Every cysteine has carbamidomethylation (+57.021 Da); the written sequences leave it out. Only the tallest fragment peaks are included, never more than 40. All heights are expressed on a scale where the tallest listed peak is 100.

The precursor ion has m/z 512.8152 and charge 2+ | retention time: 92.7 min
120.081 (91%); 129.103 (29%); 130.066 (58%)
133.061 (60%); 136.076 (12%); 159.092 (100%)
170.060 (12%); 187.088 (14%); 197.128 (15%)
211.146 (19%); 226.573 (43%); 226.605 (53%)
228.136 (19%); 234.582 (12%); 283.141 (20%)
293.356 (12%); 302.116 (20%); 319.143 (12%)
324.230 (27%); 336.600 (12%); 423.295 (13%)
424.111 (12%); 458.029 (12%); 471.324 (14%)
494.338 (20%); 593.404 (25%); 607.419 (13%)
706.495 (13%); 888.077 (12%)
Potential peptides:
1. VPLILGIWGG, probability 99%
PTMs: none | Molecular formula: C51H81N11O11 | Monoisotopic mass: 1023.6117 Da | Precursor error: +4.0 ppm | Cleavages seen: 5 of 9 | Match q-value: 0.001 | Observed mass: 1023.616 Da | Termini: one end was not made by the enzyme | Residues the ladder does not order: V1-P2, L5-G6
Explained peaks:
120.081 (91%) [n/a]; 129.103 (29%) [n/a]; 130.066 (58%) [n/a]
133.061 (60%) [y2]; 136.076 (12%) [n/a]; 159.092 (100%) [imm W]
170.060 (12%) [n/a]; 187.088 (14%) [n/a]; 197.128 (15%) [b2]
211.146 (19%) [n/a]; 226.573 (43%) [n/a]; 226.605 (53%) [n/a]
228.136 (19%) [n/a]; 234.582 (12%) [n/a]; 283.141 (20%) [n/a]
293.356 (12%) [n/a]; 302.116 (20%) [n/a]; 319.143 (12%) [y3]
324.230 (27%) [internal PLI]; 336.600 (12%) [n/a]; 423.295 (13%) [b4]
424.111 (12%) [n/a]; 458.029 (12%) [n/a]; 471.324 (14%) [n/a]
494.338 (20%) [internal PLILG]; 593.404 (25%) [b6]; 607.419 (13%) [internal PLILGI]
706.495 (13%) [b7]; 888.077 (12%) [n/a]

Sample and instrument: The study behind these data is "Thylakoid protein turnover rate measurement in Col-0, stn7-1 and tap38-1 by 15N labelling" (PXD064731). The sample was prepared from Arabidopsis thaliana. The study asks how state transitions affect thylakoid protein turnover in Arabidopsis. In vivo 15N labelling was used to measure turnover rates in wild type Col-0 and in stn7-1 and tap38-1 knockout mutants, which are locked in State I and State II respectively. Only two wild-type runs, at labelling time points T0 and T1, are present here. Sample details: strain: Col-0; genotype: wild type; treatment: 15N metabolic labelling. Proteins were proteolysed with trypsin. Tandem mass spectra were obtained on Orbitrap Exploris 240 by means of HCD fragmentation.